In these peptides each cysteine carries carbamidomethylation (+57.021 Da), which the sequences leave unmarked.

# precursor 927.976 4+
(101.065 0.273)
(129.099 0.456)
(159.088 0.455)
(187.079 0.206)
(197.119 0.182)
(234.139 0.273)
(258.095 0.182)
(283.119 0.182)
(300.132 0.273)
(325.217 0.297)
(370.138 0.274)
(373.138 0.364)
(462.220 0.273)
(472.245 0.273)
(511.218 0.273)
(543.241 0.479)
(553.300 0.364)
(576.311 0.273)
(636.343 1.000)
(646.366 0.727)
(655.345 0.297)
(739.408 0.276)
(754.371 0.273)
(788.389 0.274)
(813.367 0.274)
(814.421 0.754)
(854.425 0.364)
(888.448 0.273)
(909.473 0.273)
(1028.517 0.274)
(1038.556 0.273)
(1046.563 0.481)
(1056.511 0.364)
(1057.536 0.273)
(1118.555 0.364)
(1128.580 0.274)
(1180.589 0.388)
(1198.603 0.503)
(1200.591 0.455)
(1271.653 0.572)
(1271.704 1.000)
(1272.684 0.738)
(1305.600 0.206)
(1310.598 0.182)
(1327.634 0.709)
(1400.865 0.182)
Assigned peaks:
636.343,y12²⁺
1271.704,y12
814.421,b8
646.366,y6
1327.634,b13
1198.603,b12
1046.563,y10
1180.589,b12-H2O
909.473,b9-H2O
1310.598,b13-NH3
Proposed peptide: KLGGDNTQLEAAEWLGLLGDEQVPQAESILDALSK
Conf.: tentative
Precursor neutral mass: 3707.875 Da

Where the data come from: Species of origin: Homo sapiens. Experimental condition: strain: induced pluripotent stem cell line 606A1, passage 46; material: cell lysate. Protein cleavage by trypsin. MS used: TripleTOF 5600.